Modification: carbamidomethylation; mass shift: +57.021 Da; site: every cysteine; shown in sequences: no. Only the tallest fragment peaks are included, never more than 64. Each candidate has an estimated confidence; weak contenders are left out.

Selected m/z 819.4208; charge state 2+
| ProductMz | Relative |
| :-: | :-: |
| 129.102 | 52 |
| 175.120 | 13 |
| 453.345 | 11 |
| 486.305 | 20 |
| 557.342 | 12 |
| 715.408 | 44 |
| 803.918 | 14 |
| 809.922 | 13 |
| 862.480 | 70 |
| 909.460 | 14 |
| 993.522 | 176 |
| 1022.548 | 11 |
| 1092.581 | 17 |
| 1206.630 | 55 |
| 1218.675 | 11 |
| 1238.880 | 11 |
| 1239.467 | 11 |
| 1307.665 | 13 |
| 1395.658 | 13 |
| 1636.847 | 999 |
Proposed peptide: AASTTNVMFASAPLTR 0.99
Chemical formula: C70H116N20O23S
Explained intensity: 27%
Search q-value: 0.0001
Observed mass: 1636.827 Da
Matched peaks: 175.120 is y1 +R | 486.305 is y4 +PLT | 557.342 is y5 +A | 715.408 is y7 +AS | 862.480 is y8 +F | 993.522 is y9 +M | 1092.581 is y10 +V | 1206.630 is y11 +N | 1307.665 is y12 +T

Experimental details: The study covers Spodoptera frugiperda and Trichoplusia ni. Cleaved with trypsin. Fragment m/z values are singly charged equivalents where a charge could be assigned, and as recorded otherwise.